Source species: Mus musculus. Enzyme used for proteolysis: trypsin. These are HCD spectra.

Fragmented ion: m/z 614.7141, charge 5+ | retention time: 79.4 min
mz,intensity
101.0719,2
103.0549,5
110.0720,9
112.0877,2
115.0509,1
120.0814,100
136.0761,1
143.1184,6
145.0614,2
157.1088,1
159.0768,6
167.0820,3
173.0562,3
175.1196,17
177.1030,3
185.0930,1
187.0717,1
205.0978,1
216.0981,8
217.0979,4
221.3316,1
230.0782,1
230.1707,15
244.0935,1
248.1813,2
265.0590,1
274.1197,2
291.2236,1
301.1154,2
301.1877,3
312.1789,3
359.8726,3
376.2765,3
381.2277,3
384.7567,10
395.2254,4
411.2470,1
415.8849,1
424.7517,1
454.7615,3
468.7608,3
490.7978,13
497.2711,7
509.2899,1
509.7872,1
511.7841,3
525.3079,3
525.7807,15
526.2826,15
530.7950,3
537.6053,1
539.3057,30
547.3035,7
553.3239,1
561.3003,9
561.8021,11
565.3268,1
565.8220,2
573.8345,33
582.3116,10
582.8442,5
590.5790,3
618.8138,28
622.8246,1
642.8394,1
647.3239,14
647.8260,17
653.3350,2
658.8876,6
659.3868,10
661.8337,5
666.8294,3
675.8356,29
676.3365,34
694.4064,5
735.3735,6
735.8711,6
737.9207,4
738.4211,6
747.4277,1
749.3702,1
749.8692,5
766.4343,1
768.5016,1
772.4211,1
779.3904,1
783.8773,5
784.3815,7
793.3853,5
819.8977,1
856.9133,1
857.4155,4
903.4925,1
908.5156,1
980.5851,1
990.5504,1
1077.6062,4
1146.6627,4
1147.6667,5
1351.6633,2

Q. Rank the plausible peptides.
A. [TMT6plex]-RQSSTFGGADGGFSAGIPS[Phospho]PDK[TMT6plex]VHR
Certainty: very strong, 99%
Also possible: -

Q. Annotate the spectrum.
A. 101.0719 -> imm. Q; 110.0720 -> imm. H; 112.0877 -> imm. R-NH3; 115.0509 -> int. GG; 120.0814 -> imm. F; 145.0614 -> int. DG-CO; 157.1088 -> y1-H2O; 159.0768 -> int. SA; 173.0562 -> int. DG; 175.1196 -> y1; 177.1030 -> int. FG-CO; 187.0717 -> int. AD; 205.0978 -> int. FG; 216.0981 -> int. QS; 230.0782 -> int. DGG; 230.1707 -> intact tag; 244.0935 -> int. GAD; 265.0590 -> int. PS[Phospho]; 301.1154 -> int. GGAD; 301.1877 -> b3^2; 312.1789 -> y2; 384.7567 -> y4^2; 395.2254 -> b5^2; 411.2470 -> y3; 468.7608 -> b6^2; 490.7978 -> y6^2; 497.2711 -> b7^2; 525.3079 -> y7-H3PO4^2; 525.7807 -> b8^2; 526.2826 -> b8^2 iso1; 561.3003 -> b9^2; 561.8021 -> b9^2 iso1; 573.8345 -> y8-H3PO4^2; 618.8138 -> b10^2; 622.8246 -> y8^2; 647.3239 -> b11^2; 647.8260 -> b11^2 iso1; 658.8876 -> y10-H3PO4^2; 666.8294 -> b12-H2O^2; 675.8356 -> b12^2; 676.3365 -> b12^2 iso1; 694.4064 -> y11-H3PO4^2; 737.9207 -> y12-H3PO4^2; 738.4211 -> y12-H3PO4^2 iso1; 749.3702 -> b13^2; 768.5016 -> y4; 772.4211 -> b5-NH3; 783.8773 -> b14-H2O^2; 784.3815 -> b14-H2O^2 iso1; 819.8977 -> b15-NH3^2; 856.9133 -> b16^2; 980.5851 -> y6; 1146.6627 -> y8-H3PO4; 1147.6667 -> y8-H3PO4 iso1

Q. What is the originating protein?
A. UV radiation resistance-associated protein (Uvrag, Q8K245), residues 479 to 503.

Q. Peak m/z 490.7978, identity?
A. The peak at m/z 490.7978 is y6^2: the last 6 residues (PDKVHR), charge 2+.

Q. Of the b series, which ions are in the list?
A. b3, b5, b6, b7, b8, b9, b10, b11, b12, b13 and b16.